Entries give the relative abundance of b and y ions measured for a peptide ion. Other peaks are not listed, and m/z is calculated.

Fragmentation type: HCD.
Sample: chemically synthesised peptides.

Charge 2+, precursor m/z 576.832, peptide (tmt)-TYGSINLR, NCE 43
[
175.119(100) = y1+
288.203(13) = y2+
331.218(27) = b1+
402.246(7) = y3+
494.281(13) = b2+
515.330(6) = y4+
551.303(28) = b3+
602.362(6) = y5+
638.335(90) = b4+
659.383(17) = y6+
751.419(30) = b5+
822.447(25) = y7+
865.462(38) = b6+
978.546(12) = b7+
]

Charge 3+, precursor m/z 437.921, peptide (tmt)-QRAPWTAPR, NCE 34
[
175.119(30) = y1+
222.632(2) = y4++
257.669(71) = b2++
272.172(19) = y2+
293.187(20) = b3++
341.714(6) = b4++
343.209(27) = y3+
358.229(15) = b1+
364.198(24) = y6++
399.716(1) = y7++
434.753(14) = b5++
444.257(100) = y4+
477.767(5) = y8++
485.277(47) = b6++
514.330(3) = b2+
520.796(73) = b7++
585.367(2) = b3+
630.336(33) = y5+
727.389(45) = y6+
798.426(13) = y7+
1040.584(2) = b7+
]

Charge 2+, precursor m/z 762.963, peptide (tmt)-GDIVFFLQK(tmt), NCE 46
[
287.192(6) = b1+
376.276(13) = y1+
402.219(100) = b2+
504.334(7) = y2+
515.303(35) = b3+
614.371(27) = b4+
617.418(4) = y3+
761.440(13) = b5+
764.487(2) = y4+
908.508(4) = b6+
911.555(2) = y5+
]

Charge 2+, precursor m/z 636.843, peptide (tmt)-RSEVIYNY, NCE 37
[
182.081(36) = y1+
296.124(26) = y2+
351.211(64) = b4++
386.271(16) = b1+
407.753(79) = b5++
489.285(47) = b6++
546.306(96) = b7++
602.346(52) = b3+
701.414(90) = b4+
814.498(100) = b5+
977.562(36) = b6+
1091.605(21) = b7+
]

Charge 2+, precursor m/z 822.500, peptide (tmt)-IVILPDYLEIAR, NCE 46
[
175.119(57) = y1+
246.156(14) = y2+
343.254(100) = b1+
359.240(24) = y3+
442.323(94) = b2+
488.283(5) = y4+
555.407(57) = b3+
601.367(5) = y5+
668.491(36) = b4+
764.430(53) = y6+
879.457(2) = y7+
880.570(21) = b6+
976.510(10) = y8+
1043.634(4) = b7+
1089.594(4) = y9+
1202.678(3) = y10+
1301.746(5) = y11+
]

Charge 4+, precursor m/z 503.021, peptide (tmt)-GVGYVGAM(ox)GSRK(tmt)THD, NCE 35
[
134.045(1) = y1+
271.104(1) = y2+
287.192(3) = b1+
386.260(6) = b2+
392.871(2) = y8+++
416.550(2) = y9+++
435.557(8) = y10+++
443.282(66) = b3+
468.580(3) = y11+++
515.286(16) = y7++
588.803(16) = y8++
606.345(100) = b4+
624.322(10) = y9++
652.833(71) = y10++
702.367(9) = y11++
705.413(5) = b5+
762.435(7) = b6+
833.472(1) = b7+
]

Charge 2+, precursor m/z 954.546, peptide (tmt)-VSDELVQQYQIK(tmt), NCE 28
[
329.239(48) = b1+
376.276(100) = y1+
416.271(10) = b2+
489.360(48) = y2+
531.298(94) = b3+
617.418(36) = y3+
660.340(29) = b4+
773.424(47) = b5+
780.482(40) = y4+
872.493(64) = b6+
908.540(34) = y5+
1000.551(38) = b7+
1036.599(44) = y6+
1128.610(23) = b8+
1135.667(30) = y7+
1248.751(17) = y8+
1291.673(22) = b9+
1377.794(44) = y9+
1419.732(30) = b10+
1532.816(19) = b11+
1579.853(19) = y11+
]

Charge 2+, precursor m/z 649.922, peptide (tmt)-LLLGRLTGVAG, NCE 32
[
147.076(17) = y2+
246.145(3) = y3+
303.166(2) = y4+
343.254(62) = b1+
391.776(23) = b5++
448.318(6) = b6++
456.338(42) = b2+
498.842(12) = b7++
527.353(21) = b8++
569.422(29) = b3+
576.887(92) = b9++
612.406(96) = b10++
626.444(8) = b4+
673.399(3) = y7+
730.421(36) = y8+
782.545(4) = b5+
843.505(52) = y9+
956.589(100) = y10+
996.677(4) = b7+
1053.698(5) = b8+
]

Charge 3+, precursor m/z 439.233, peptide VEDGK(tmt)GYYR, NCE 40
[
175.119(100) = y1+
229.118(16) = b2+
338.182(15) = y2+
458.266(6) = y5++
486.777(82) = y6++
501.246(4) = y3+
544.290(40) = y7++
558.267(27) = y4+
608.812(24) = y8++
]

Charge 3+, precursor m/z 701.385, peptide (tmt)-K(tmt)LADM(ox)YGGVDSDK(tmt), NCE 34
[
294.218(4) = b1++
350.760(7) = b2++
376.276(36) = y1+
386.278(9) = b3++
443.792(100) = b4++
491.303(7) = y2+
517.309(14) = b5++
535.272(1) = y8++
578.335(28) = y3+
587.428(4) = b1+
598.841(6) = b6++
627.352(7) = b7++
655.863(11) = b8++
693.362(28) = y4+
700.512(2) = b2+
705.397(5) = b9++
762.910(5) = b10++
771.549(2) = b3+
792.430(3) = y5+
849.452(7) = y6+
863.940(3) = b12++
886.576(6) = b4+
906.473(13) = y7+
1069.536(3) = y8+
1216.572(2) = y9+
]

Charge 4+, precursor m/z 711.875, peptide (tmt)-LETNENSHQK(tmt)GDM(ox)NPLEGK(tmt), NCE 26
[
386.742(50) = y5++
433.297(75) = y2+
562.340(100) = y3+
604.648(50) = b12+++
691.674(75) = b14+++
724.025(25) = b15+++
761.719(75) = b16+++
772.477(25) = y5+
804.734(50) = b17+++
]

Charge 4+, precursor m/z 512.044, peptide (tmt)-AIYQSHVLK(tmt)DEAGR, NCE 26
[
175.119(3) = y1+
303.178(7) = y3+
414.291(17) = b2+
418.577(24) = y9+++
432.220(11) = y4+
447.588(11) = y10+++
452.756(15) = y6++
465.256(39) = b6++
500.310(9) = b9+++
509.298(100) = y7++
514.790(22) = b7++
538.652(16) = b10+++
544.628(2) = y12+++
547.247(4) = y5+
558.832(89) = y8++
571.332(5) = b8++
577.355(21) = b3+
581.666(12) = b11+++
582.323(6) = y13+++
605.345(4) = b12+++
624.352(8) = b13+++
627.362(33) = y9++
670.878(37) = y10++
705.413(15) = b4+
734.907(5) = y11++
792.445(24) = b5+
816.439(2) = y12++
]

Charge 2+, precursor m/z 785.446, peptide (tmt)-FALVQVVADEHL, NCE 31
[
269.161(100) = y2+
377.239(16) = b1+
398.203(31) = y3+
448.276(18) = b2+
513.230(20) = y4+
561.360(34) = b3+
584.267(27) = y5+
660.428(40) = b4+
683.336(13) = y6+
719.898(58) = b11++
782.404(5) = y7+
788.487(65) = b5+
887.555(59) = b6+
910.463(3) = y8+
986.624(41) = b7+
1009.531(5) = y9+
1057.661(18) = b8+
1122.615(2) = y10+
1172.688(43) = b9+
1193.652(4) = y11+
1301.730(50) = b10+
]

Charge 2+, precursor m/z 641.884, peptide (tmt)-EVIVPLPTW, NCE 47
[
205.097(12) = y1+
306.145(17) = y2+
359.213(46) = b1+
403.198(4) = y3+
458.281(87) = b2+
571.365(100) = b3+
670.434(53) = b4+
767.486(3) = b5+
880.570(1) = b6+
]